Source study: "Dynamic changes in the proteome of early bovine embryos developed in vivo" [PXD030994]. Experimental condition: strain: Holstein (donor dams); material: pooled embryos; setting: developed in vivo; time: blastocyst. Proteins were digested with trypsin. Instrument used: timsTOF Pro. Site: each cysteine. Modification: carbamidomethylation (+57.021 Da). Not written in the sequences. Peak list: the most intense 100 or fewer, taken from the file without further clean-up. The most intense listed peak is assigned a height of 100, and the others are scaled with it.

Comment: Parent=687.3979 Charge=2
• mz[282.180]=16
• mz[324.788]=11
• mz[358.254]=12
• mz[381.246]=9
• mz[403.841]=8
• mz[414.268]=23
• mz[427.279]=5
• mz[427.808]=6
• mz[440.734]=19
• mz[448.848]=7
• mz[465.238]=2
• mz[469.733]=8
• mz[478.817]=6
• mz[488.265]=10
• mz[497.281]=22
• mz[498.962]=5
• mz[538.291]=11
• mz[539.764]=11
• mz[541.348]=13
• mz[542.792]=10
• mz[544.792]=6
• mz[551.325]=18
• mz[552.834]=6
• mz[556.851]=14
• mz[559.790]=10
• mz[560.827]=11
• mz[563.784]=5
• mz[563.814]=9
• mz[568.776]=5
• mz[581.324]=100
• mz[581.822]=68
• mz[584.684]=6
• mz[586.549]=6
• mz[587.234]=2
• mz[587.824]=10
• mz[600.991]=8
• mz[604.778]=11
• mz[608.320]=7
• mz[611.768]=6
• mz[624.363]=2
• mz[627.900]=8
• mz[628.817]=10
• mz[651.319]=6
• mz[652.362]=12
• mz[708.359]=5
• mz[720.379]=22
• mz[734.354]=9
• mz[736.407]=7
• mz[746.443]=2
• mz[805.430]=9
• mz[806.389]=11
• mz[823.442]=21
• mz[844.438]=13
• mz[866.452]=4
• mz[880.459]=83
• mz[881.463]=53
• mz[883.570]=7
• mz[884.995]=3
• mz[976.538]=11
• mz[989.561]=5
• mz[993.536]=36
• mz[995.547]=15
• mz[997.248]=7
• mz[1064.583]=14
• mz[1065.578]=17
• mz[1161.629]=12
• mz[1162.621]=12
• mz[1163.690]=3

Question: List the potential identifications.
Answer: LVPALGSGGAHGPLK [confident, 99%]

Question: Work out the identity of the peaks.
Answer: 282.180: internal PAL, 381.246: b4+, 414.268: y4+, 440.734: y10++, 488.265: y11-H2O++, 497.281: y11++, 551.325: y5+, 581.324: y13++, 581.822: y13++ M+1, 736.407: y8+, 805.430: y9-H2O+, 823.442: y9+, 880.459: y10+, 881.463: y10+ M+1, 993.536: y11+, 1064.583: y12+, 1065.578: y12+ M+1, 1161.629: y13+

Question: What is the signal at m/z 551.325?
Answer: The annotation at m/z 551.325 is y5+, which stands for the last 5 residues (HGPLK), charge 1+.

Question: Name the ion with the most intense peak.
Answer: The ion at m/z 581.324 is y13++, corresponding to the last 13 residues (PALGSGGAHGPLK), charge 2+.